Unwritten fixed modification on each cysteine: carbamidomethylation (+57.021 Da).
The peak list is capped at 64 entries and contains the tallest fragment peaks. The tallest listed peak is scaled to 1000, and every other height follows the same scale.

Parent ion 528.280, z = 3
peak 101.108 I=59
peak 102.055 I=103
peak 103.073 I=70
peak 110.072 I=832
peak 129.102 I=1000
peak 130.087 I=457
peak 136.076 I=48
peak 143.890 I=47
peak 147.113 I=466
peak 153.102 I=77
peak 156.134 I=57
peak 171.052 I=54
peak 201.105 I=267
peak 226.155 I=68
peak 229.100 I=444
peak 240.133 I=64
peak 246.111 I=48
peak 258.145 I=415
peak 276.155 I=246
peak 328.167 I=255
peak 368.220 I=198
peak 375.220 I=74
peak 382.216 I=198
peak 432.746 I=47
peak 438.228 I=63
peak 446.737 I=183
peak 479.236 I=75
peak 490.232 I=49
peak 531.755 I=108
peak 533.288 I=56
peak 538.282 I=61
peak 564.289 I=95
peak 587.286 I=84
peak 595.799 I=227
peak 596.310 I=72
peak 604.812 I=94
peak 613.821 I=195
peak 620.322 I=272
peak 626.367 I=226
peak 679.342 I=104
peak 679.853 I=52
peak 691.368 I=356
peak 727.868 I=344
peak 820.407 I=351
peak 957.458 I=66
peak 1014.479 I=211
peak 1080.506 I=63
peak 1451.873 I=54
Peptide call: KPMVLGHEASGTVEK, probability 99%
PTMs: none; Theoretical neutral mass: 1581.8185 Da; Cleavages seen: 13 of 14; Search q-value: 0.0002; From protein: Sorbitol dehydrogenase (SORD, Q00796); Location: 64-78; Organism: Homo sapiens; Residues the ladder does not order: G11-T12
Peak assignments:
- 147.11: y1
- 276.16: y2
- 375.22: y3
- 533.29: y5
- 620.32: y6
- 691.37: y7
- 820.41: y8
- 957.46: y9
- 479.24: y9^2
- 1014.48: y10
- 564.29: y11^2
- 613.82: y12^2
- 679.34: y13^2
- 727.87: y14^2
- 226.16: b2
- 626.37: b6
- 382.22: b7^2
- 446.74: b8^2
- 604.81: b12^2
- 129.10: y1-18
- 130.09: y1-17
- 258.15: y2-18
- 438.23: b8-17^2
- 595.80: b12-18^2
- 101.11: a1
- 201.11: int(PM-28)
- 229.10: int(PM)
- 328.17: int(PMV)
- 102.06: imm(E)
- 110.07: imm(H)

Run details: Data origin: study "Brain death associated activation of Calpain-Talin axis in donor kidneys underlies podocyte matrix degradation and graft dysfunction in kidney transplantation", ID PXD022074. Biological source: Homo sapiens. The sample: run type: fraction series; material: kidney cortex biopsy, pooled; fraction: gel slice 16. Protease for the digest: trypsin. Note that the instrument was Q Exactive HF.